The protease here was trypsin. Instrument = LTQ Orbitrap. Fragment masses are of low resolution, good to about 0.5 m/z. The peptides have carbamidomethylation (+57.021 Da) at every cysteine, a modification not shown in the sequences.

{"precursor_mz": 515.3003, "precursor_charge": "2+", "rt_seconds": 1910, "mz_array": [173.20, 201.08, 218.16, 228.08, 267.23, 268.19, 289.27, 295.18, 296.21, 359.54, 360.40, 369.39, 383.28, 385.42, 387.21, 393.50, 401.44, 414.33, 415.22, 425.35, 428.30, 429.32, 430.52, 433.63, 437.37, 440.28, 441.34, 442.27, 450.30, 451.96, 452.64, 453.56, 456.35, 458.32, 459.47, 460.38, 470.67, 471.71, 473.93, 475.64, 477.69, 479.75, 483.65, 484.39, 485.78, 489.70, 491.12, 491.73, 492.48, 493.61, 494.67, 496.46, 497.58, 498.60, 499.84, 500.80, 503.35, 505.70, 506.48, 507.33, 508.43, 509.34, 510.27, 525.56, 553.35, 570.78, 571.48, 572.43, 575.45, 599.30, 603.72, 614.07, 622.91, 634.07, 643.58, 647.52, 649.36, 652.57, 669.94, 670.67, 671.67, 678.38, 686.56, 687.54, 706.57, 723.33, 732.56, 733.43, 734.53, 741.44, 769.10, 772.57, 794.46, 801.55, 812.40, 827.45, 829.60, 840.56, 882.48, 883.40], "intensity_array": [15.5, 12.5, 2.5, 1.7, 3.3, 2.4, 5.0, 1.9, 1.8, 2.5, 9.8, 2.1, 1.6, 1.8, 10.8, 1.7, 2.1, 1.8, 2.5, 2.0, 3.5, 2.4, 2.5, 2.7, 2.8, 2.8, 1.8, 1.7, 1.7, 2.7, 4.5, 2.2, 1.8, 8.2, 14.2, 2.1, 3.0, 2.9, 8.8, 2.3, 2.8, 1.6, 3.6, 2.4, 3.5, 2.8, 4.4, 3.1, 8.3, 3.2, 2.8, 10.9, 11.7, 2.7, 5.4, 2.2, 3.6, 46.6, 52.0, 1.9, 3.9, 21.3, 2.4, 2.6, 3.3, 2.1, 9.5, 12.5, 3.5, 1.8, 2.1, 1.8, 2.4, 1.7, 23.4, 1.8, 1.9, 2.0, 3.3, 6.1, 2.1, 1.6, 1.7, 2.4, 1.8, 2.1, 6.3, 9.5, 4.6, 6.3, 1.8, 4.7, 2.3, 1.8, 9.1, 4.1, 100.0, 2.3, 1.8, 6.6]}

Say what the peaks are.
173.20 [a(2)+] | 201.08 [b(2)+] | 218.16 [y(2)+] | 289.27 [y(3)+] | 360.40 [y(4)+] | 369.39 [b(4)-H2O+] | 387.21 [b(4)+] | 440.28 [b(5)-H2O+] | 458.32 [b(5)+] | 459.47 [y(5)+] | 460.38 [y(5)+ iso1] | 506.48 [prec-H2O++] | 553.35 [b(6)-H2O+] | 571.48 [b(6)+] | 572.43 [y(6)+] | 643.58 [y(7)+] | 741.44 [b(8)+] | 772.57 [y(8)+] | 794.46 [b(9)-H2O+] | 812.40 [b(9)+] | 829.60 [y(9)+]

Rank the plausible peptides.
SLGEAIVAAAK - almost certain

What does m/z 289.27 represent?
m/z 289.27 is labelled y(3)+, which refers to the last 3 residues (AAK), charge 1+.

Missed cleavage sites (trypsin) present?
None present.